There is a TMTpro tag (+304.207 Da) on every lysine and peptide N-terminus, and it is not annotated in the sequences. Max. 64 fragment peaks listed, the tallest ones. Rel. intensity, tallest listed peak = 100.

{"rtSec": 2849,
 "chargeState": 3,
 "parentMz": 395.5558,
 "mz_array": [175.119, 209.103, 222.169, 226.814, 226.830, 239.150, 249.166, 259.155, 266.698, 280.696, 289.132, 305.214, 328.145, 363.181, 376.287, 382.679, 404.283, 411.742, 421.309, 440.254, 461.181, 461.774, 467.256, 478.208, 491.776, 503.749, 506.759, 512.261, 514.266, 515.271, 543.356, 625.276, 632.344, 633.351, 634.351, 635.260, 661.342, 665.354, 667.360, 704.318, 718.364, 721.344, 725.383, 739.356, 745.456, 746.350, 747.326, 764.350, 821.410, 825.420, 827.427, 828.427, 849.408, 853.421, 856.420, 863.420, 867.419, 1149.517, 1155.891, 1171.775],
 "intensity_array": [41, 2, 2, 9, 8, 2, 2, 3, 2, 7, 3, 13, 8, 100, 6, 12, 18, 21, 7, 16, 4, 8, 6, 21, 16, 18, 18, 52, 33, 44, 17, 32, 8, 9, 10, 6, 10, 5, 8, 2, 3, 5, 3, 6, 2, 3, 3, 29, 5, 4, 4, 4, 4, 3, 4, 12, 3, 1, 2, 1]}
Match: VRFDGMR - 99%
Share of listed intensity explained: 48%
Backbone bonds with an ion: 6 of 6
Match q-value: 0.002
Source protein: AtoB protein (atoB, Q6MQQ6)
Location: 129-135
Taxon: Bdellovibrio bacteriovorus
Neutral mass: 1183.646 Da
Residues the ladder does not order: none
Explained peaks:
y1: 175.119
y3: 363.181
y4: 478.208
y5: 625.276
b1: 404.283
b2²⁺: 280.696
b4²⁺: 411.742
b5²⁺: 440.254
y2-NH3: 289.132
y4-NH3: 461.181
y6-NH3: 764.350
y6-NH3²⁺: 382.679
b2-NH3: 543.356
a1: 376.287
intact tag: 305.214

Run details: Organism of origin: Bdellovibrio bacteriovorus HD100. Experimental condition: strain: HD100 and K-12 MG1655; material: cell pellet; genotype: wild type; medium: Ca/HEPES buffer. Proteolytic enzyme: trypsin. Data acquired on Orbitrap Fusion Lumos.